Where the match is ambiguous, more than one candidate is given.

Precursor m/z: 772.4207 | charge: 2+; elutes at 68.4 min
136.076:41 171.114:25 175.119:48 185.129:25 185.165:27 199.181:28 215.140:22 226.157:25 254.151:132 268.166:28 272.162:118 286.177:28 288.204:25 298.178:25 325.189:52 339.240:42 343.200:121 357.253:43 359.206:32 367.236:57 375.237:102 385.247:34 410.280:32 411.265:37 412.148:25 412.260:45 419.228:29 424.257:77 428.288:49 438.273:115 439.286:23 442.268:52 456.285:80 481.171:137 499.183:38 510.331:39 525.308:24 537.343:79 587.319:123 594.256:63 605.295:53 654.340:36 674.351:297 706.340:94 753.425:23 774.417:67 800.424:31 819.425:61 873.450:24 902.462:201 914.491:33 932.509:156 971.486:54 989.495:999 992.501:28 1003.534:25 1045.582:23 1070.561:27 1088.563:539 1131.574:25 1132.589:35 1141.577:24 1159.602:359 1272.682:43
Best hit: LGTLAVSEVSPDSLR, 0.99
Chemical formula: C66H114N18O24 | Error: +1.0 ppm | Share of listed intensity explained: 70% | Bonds covered: 11 of 14 | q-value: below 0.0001 | Observed mass: 1542.827 Da | Stretches of unproven order: L1-G2, E8-V9, P11-D12
Marked peaks: {"171.114": "b2", "175.119": "y1", "185.129": "int. LA", "215.140": "int. TL", "254.151": "b3-H2O", "268.166": "int. TLA-H2O", "272.162": "b3", "286.177": "int. TLA", "288.204": "y2", "343.200": "int. GTLA", "357.253": "a4", "367.236": "b4-H2O", "375.237": "y3", "385.247": "b4", "428.288": "a5", "438.273": "b5-H2O", "456.285": "b5", "537.343": "b6-H2O", "587.319": "y5", "674.351": "y6", "753.425": "b8-H2O", "902.462": "y8", "971.486": "y9-H2O", "989.495": "y9", "1070.561": "y10-H2O", "1088.563": "y10", "1159.602": "y11", "1272.682": "y12"}

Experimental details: The sample was obtained from Sus scrofa. Sample details: material: vocal fold; treatment: decellularized. The peptides result from digestion with trypsin. The data come from Orbitrap Fusion.